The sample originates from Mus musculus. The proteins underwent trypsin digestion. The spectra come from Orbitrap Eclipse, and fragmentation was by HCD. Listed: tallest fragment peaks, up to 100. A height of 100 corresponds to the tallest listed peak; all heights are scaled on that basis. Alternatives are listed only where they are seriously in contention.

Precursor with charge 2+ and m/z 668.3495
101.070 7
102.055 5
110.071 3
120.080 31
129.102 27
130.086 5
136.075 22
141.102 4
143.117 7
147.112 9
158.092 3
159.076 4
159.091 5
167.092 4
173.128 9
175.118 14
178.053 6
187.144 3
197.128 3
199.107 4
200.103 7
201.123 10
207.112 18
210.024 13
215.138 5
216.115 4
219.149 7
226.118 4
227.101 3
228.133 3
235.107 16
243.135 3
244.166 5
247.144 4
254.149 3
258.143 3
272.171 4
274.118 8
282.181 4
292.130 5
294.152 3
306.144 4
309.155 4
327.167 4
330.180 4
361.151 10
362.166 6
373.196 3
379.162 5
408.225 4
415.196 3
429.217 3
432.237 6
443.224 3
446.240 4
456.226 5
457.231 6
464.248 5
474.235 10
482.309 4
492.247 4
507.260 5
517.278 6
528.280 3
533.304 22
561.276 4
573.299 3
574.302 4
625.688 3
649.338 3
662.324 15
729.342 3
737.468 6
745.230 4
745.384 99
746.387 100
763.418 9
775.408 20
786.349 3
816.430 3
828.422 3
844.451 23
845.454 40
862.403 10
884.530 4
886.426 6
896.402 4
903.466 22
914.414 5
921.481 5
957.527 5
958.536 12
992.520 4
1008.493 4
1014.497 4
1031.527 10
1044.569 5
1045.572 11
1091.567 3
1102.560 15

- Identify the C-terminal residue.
  R (arginine).

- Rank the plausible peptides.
  GSFSLVPDSTVAR
Confidence: very strong, 99%

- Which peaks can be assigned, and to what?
  - 120.08: F immonium
- 158.09: y1-NH3
- 175.12: y1
- 274.12: b3-H2O
- 292.13: b3
- 361.15: b4-H2O
- 373.20: y7 2+
- 379.16: b4
- 464.25: a5
- 474.24: b5-H2O
- 492.25: b5
- 533.30: y5
- 573.30: b6-H2O
- 745.38: y7
- 844.45: y8
- 957.53: y9
- 1044.57: y10